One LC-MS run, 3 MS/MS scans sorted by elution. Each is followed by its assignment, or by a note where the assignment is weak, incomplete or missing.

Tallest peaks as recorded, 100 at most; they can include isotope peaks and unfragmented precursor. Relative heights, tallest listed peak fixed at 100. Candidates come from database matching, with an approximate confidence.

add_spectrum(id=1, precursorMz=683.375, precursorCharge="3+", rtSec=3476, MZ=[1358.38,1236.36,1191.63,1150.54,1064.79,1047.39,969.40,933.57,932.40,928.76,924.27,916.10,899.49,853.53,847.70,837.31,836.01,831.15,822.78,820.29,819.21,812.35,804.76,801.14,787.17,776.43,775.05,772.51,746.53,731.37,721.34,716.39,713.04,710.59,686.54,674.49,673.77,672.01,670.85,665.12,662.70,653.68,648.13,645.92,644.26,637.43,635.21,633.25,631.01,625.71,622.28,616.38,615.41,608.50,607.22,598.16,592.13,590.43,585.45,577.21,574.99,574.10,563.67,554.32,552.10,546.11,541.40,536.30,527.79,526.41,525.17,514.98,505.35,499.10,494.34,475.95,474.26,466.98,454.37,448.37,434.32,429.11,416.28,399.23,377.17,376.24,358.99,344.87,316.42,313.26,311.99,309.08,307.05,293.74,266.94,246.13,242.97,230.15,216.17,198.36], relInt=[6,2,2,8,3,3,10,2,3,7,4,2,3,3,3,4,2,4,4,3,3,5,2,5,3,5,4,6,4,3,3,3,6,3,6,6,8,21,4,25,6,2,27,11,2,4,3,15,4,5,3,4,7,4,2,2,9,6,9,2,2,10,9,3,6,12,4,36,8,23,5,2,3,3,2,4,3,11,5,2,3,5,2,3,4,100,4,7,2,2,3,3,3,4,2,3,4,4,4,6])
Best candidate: unknown

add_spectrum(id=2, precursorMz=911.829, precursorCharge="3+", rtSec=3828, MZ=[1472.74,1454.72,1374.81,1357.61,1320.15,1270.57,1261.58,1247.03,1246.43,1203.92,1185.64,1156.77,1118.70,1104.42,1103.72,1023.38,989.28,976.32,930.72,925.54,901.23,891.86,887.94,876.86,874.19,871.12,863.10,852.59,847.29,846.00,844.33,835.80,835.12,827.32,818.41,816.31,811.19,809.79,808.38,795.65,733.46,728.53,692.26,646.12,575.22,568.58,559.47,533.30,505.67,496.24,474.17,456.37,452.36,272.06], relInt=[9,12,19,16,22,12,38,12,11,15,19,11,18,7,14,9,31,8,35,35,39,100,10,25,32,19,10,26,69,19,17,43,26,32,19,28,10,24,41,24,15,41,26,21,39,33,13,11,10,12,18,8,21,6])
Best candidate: no peptide assigned

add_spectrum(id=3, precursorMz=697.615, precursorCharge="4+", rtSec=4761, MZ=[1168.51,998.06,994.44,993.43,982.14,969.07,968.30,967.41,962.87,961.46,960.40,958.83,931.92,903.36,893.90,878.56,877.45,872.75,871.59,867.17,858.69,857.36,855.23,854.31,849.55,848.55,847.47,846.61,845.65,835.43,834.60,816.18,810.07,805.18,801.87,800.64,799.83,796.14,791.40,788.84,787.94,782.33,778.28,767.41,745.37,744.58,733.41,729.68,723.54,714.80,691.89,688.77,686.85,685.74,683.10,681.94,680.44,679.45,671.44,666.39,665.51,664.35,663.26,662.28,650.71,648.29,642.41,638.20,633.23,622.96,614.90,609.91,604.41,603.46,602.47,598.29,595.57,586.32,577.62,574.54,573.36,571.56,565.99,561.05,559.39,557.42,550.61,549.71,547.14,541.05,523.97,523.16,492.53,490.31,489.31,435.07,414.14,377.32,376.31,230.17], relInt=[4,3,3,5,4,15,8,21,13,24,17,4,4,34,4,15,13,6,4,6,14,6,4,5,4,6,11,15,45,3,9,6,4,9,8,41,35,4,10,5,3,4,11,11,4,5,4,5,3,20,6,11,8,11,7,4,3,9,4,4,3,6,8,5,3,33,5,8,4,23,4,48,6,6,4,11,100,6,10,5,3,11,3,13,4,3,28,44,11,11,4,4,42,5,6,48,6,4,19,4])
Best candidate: unidentified

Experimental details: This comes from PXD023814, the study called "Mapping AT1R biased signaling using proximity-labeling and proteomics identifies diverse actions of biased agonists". The origin of the sample is Homo sapiens. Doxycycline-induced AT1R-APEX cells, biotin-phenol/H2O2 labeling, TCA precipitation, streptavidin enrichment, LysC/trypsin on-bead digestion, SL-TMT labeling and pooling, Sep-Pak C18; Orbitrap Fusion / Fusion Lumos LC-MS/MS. Cleavage enzyme: trypsin. Fragmentation: CID. Fragment tolerance: 0.5 m/z.